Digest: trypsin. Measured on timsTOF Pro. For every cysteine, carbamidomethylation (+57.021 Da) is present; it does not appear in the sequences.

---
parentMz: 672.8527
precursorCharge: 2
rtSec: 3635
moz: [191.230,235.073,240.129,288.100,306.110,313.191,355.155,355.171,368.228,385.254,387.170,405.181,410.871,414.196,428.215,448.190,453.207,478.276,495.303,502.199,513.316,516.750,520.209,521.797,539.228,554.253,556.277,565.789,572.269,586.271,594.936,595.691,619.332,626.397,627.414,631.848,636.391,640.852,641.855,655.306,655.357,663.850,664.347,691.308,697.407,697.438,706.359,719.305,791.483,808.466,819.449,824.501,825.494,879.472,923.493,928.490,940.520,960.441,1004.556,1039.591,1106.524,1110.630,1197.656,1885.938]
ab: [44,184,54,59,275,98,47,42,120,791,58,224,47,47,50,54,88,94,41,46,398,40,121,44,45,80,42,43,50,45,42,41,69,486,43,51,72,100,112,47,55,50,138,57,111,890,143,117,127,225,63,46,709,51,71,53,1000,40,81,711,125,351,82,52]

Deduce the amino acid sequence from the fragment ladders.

For the precursor at m/z 672.8527 in charge state 2+, the neutral mass is 1343.691 Da.

Series: y; read from: C-terminus; start: water plus a proton (19.018):
y ion 385.254: +366.236 = a gap that this step does not resolve
y ion 513.316: +128.062 = Q
y ion 626.397: +113.081 = L/I
y ion 697.438: +71.041 = A
y ion 825.494: +128.056 = Q
y ion 940.520: +115.026 = D
y ion 1039.591: +99.071 = V
y ion 1110.630: +71.039 = A
y ion 1197.656: +87.026 = S
From the final y ion to the full peptide (MH+): 147.04 = M(+15.99)

b ladder, read from the N-terminal end, beginning with a proton (1.007):
b2 235.073: +234.066 = a gap that may be M(+15.99) + S (this step gives no order)
b3 306.110: +71.037 = A
b4 405.181: +99.071 = V
b5 520.209: +115.028 = D
b7 719.305: +199.096 = a gap that may be A + Q (this step gives no order)
b9 960.441: +241.136 = a gap that may be L/I + Q (this step gives no order)
Between the last b ion and the whole peptide (MH+ - H2O): 366.25 = a gap that this step does not resolve

Reading, N- to C-terminus: M[+15.9949]SAVDQALQ[gap 366.236] (unresolved stretches are given as masses). Any L could be I.

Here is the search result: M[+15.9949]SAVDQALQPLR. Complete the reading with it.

Gap 366.236 -> PLR (366.238)
Its calculated mass is 1343.687 Da, and the precursor gives 1343.691.

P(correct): 99%
Fragment assignments: 940.520: y8 | 697.438: y6 | 385.254: y3 | 1039.591: y9 | 825.494: y7 | 626.397: y5 | 513.316: y4 | 1110.630: y10 | 306.110: b3 | 808.466: y7-NH3 | 405.181: b4 | 235.073: b2 | 664.347: precursor-NH3^2+ | 520.209: b5 | 368.228: y3-NH3 | 719.305: b7 | 640.852: precursor-CH4SO^2+ | 1197.656: y11 | 923.493: y8-NH3 | 288.100: b3-H2O | 387.170: b4-H2O | 691.308: a7 | 663.850: precursor-H2O^2+ | 428.215: int(DQAL) | 655.306: b7-CH4SO | 414.196: int(AVDQ) | 502.199: b5-H2O | 495.303: y4-H2O | 960.441: b9